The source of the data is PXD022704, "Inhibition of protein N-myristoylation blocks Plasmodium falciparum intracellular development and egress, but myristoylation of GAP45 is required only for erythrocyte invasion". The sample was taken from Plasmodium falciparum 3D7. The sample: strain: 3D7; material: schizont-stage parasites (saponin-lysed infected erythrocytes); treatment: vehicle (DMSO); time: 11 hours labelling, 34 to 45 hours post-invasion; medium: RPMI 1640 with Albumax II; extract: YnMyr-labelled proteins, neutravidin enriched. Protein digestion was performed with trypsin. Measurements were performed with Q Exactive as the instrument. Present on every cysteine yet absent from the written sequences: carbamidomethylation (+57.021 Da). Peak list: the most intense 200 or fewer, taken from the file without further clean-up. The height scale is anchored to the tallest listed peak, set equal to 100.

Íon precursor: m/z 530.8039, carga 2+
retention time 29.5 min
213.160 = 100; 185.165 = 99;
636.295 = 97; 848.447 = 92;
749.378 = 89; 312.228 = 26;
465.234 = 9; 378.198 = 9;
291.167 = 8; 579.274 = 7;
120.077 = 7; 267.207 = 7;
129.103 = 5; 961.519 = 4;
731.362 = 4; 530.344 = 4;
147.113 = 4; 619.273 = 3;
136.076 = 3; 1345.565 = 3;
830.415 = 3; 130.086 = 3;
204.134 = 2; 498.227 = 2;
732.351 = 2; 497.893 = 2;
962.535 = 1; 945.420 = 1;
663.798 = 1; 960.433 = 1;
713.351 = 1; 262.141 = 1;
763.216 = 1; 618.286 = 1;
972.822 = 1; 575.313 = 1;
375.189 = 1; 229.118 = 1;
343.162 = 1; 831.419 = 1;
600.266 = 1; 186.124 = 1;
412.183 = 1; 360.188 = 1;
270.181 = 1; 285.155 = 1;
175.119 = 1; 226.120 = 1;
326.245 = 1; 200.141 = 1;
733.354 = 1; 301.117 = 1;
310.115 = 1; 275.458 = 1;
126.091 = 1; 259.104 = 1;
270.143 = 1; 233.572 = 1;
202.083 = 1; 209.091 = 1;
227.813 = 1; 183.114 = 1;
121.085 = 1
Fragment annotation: 147.11 y_1 +K; 204.13 y_2 +G; 291.17 y_3 +S; 378.20 y_4 +S; 465.23 y_5 +S; 579.27 y_6 +N; 636.30 y_7 +G; 749.38 y_8 +I; 375.19 y_8^2; 848.45 y_9 +V; 213.16 b_2 +VL; 312.23 b_3 +V; 129.10 y_1-H2O; 130.09 y_1-NH3; 186.12 y_2-H2O; 360.19 y_4-H2O; 618.29 y_7-H2O; 619.27 y_7-NH3; 731.36 y_8-H2O; 732.35 y_8-NH3; 185.17 a_2; 202.08 int(NS); 259.10 int(GNS); 270.18 int(VIG); 285.16 int(IGN); 326.25 int(LVI); 733.35 y_8-NH3 13C
Putative peptide: VLVIGNSSSGK (confidence 99%)
Modifications: none
Molecular formula: C45H81N13O16
Matched intensity: 91%
Backbone bonds with an ion: 9 of 10
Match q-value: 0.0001
Organism: Plasmodium falciparum
Order taken from the database: V1-L2